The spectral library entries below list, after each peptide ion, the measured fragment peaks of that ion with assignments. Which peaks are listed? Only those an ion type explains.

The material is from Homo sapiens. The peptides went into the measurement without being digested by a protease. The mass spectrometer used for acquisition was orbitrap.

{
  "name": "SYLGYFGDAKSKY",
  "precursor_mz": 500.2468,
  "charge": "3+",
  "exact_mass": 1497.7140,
  "ms2": [[120.081,0.298,"immonium F"],[136.076,0.700,"immonium Y"],[171.113,0.028,"internal LG"],[182.082,0.072,"y1"],[193.098,0.189,"internal GY-CO"],[200.140,0.031,"internal AK"],[216.135,0.040,"internal KS"],[221.093,0.062,"internal GY"],[223.108,1.000,"a2"],[251.103,0.204,"b2"],[310.178,0.026,"y2"],[320.125,0.038,"internal FGD"],[334.177,0.062,"internal YLG"],[391.162,0.031,"internal FGDA"],[397.209,0.033,"y3"],[525.308,0.033,"y4"],[596.341,0.078,"y5"],[711.365,0.035,"y6"],[768.390,0.264,"y7"],[915.458,0.315,"y8"],[1135.539,0.127,"y10"]]
}
P(correct): 99%

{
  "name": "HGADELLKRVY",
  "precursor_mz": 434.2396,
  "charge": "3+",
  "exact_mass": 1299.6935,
  "ms2": [[102.056,0.113,"immonium E"],[110.072,1.000,"immonium H"],[129.066,0.050,"internal GA"],[136.076,0.181,"immonium Y"],[182.082,0.096,"y1"],[195.088,0.145,"b2"],[244.093,0.056,"internal GAD"],[245.077,0.071,"internal DE"],[266.125,0.069,"b3"],[339.718,0.059,"y5^2"],[373.136,0.057,"internal GADE"],[381.152,0.438,"b4"],[398.289,0.053,"internal LKR"],[437.252,0.217,"y3"],[451.775,0.050,"y7-H2O^2"],[482.200,0.122,"a5"],[510.196,0.813,"b5"],[565.346,0.892,"y4"],[595.286,0.085,"a6"],[623.278,0.349,"b6"],[678.431,0.754,"y5"],[791.509,0.104,"y6"],[1163.639,0.123,"y10"]]
}
P(correct): 99%

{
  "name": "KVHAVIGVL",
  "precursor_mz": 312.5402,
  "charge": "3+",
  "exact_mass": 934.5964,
  "ms2": [[72.081,0.688,"immonium V"],[84.082,0.085,"immonium K-NH3"],[86.097,1.000,"immonium L/I"],[110.072,0.031,"immonium H"],[132.102,0.344,"y1"],[171.114,0.018,"internal AV"],[209.104,0.033,"internal HA"],[308.173,0.040,"internal VHA"],[436.267,0.041,"b4"],[507.342,0.029,"a5"],[535.336,0.051,"b5"],[677.449,0.028,"a7"],[705.441,0.101,"b7"],[935.608,0.092,"precursor"]]
}
P(correct): 98%

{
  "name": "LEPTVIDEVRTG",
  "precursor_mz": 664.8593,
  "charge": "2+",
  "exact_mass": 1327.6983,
  "ms2": [[102.056,0.034,"immonium E"],[171.113,0.180,"internal PT-CO"],[173.129,0.043,"internal TV-CO"],[181.098,0.183,"internal PT-H2O"],[199.108,0.224,"internal PT"],[201.124,0.021,"internal TV"],[215.139,0.283,"a2"],[243.135,0.143,"b2"],[280.166,0.177,"internal PTV-H2O"],[298.178,0.131,"internal PTV"],[333.189,0.055,"y3"],[411.260,0.047,"internal PTVI"],[432.258,0.137,"y4"],[526.287,0.025,"internal PTVID"],[561.301,0.144,"y5"],[676.328,0.439,"y6"],[789.411,0.706,"y7"],[888.482,0.562,"y8"],[989.528,0.362,"y9"],[1068.577,0.017,"y10-H2O"],[1086.584,1.000,"y10"]]
}
P(correct): 99%

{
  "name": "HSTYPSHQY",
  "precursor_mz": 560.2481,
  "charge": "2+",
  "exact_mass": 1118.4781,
  "ms2": [[84.045,0.078,"immonium Q-NH3"],[101.071,0.086,"immonium Q"],[110.072,1.000,"immonium H"],[136.076,0.081,"immonium Y"],[182.081,0.032,"y1"],[197.104,0.047,"a2"],[207.089,0.073,"b2-H2O"],[225.098,0.181,"b2"],[266.125,0.021,"internal HQ"],[292.130,0.124,"y2-H2O"],[293.114,0.086,"y2-NH3"],[308.136,0.025,"b3-H2O"],[310.142,0.032,"y2"],[447.202,0.072,"y3"],[450.212,0.041,"internal PSHQ"],[471.199,0.018,"b4-H2O"],[489.209,0.042,"b4"],[631.284,0.123,"y5"],[655.286,0.041,"b6-H2O"],[673.293,0.033,"b6"],[810.354,0.036,"b7"]]
}
P(correct): 99%